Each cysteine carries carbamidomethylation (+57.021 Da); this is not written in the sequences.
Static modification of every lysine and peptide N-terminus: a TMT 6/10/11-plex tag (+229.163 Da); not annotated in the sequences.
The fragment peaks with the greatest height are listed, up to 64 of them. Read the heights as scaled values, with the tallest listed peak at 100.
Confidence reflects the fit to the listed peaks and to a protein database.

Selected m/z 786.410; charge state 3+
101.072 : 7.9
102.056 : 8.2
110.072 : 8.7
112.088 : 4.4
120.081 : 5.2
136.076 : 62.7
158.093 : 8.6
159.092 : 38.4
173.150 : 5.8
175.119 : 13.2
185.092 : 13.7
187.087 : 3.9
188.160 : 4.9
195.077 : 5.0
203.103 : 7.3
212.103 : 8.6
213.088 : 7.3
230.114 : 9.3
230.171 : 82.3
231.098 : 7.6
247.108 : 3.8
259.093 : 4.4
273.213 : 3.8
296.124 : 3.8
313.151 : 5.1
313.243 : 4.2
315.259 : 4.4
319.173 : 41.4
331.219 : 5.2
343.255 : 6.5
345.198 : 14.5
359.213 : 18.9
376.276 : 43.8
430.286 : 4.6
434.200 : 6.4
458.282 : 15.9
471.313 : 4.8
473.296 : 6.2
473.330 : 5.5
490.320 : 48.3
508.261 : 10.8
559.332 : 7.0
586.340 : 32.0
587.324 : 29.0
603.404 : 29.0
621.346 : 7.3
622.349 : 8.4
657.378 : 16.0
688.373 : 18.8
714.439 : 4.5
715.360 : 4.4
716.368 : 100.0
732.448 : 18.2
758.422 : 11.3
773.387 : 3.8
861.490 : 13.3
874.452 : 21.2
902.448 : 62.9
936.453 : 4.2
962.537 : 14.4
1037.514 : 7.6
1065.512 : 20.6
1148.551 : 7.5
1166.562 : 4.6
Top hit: EVEEWYTTQTEELNK - very likely
Calculated monoisotopic mass: 2356.1840 Da | Explained intensity: 74% | Bonds covered: 13 of 14 | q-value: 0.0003 | Protein match: Keratin, type I cuticular Ha3-I (Krt33a, Q8K0Y2) | Taxon: Mus musculus
Assignments: 101.072: immonium Q; 102.056: immonium E; 136.076: immonium Y; 159.092: immonium W; 185.092: int(TT-H2O); 203.103: int(TT); 212.103: int(TQ-H2O); 213.088: int(TE-H2O); 230.114: int(TQ); 230.171: whole tag; 231.098: int(TE); 259.093: int(EE); 331.219: a1; 359.213: b1; 376.276: y1; 430.286: a2; 458.282: b2; 473.296: y2-NH3; 490.320: y2; 559.332: a3; 587.324: b3; 603.404: y3; 688.373: a4; 714.439: y4-H2O; 716.368: b4; 732.448: y4; 861.490: y5; 874.452: a5; 902.448: b5; 962.537: y6; 1037.514: a6; 1065.512: b6; 1148.551: b7-H2O; 1166.562: b7

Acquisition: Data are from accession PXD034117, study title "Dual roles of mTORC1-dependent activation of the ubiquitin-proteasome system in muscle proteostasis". Source organism: Mus musculus. The sample: material: skeletal muscle. Proteins were digested with trypsin. Which instrument? Q Exactive HF.